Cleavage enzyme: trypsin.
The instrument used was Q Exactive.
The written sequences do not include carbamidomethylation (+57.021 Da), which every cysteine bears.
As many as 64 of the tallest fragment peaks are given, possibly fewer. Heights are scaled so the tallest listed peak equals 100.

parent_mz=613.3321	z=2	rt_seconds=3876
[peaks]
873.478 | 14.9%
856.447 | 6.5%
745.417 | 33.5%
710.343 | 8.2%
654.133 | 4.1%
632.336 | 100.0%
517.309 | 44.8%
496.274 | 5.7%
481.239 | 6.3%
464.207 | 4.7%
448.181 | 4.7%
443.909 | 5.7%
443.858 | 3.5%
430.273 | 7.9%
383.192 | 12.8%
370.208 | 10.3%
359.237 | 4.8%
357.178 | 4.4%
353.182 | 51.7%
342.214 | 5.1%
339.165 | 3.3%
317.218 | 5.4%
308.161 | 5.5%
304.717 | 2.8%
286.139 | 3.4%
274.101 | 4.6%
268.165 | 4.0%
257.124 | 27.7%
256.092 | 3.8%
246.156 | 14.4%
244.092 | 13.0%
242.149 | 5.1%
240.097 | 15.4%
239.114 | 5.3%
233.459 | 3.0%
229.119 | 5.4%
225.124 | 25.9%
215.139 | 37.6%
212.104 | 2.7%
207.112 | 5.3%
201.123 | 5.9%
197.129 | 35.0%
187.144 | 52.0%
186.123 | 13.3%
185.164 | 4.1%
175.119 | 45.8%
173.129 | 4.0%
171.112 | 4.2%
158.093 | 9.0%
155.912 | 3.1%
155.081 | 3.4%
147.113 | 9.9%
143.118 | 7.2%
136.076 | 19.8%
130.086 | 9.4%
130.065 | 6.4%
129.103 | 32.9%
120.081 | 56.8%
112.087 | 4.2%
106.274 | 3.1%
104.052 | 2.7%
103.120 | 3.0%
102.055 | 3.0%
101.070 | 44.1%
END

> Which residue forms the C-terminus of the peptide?
Arginine, i.e. R.

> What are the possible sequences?
[-17.0265]-QLQQIDSALAR - very high, 99%

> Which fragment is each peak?
101.070 (Q immonium) | 112.087 (R-NH3 immonium) | 158.093 (y1-NH3) | 175.119 (y1) | 197.129 (a2) | 201.123 (int ID-CO) | 207.112 (b2-H2O) | 225.124 (b2) | 229.119 (int ID) | 242.149 (int LQ) | 246.156 (y2) | 256.092 (int DSA-H2O) | 257.124 (int QQ) | 274.101 (int DSA) | 308.161 (y6-NH3(2+)) | 342.214 (y3-NH3) | 353.182 (b3) | 357.178 (int QID) | 359.237 (y3) | 370.208 (int LQQ) | 430.273 (y4) | 464.207 (b4-NH3) | 481.239 (b4) | 517.309 (y5) | 632.336 (y6) | 745.417 (y7) | 856.447 (y8-NH3) | 873.478 (y8)

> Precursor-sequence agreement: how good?
Taking 613.3304 as the calculated m/z, the error equals +2.8 ppm.

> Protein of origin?
C4-type zinc finger protein, DksA/TraR family (FUT82_03930, A0A0B7GXE2, Treponema phagedenis), residues 66 to 76.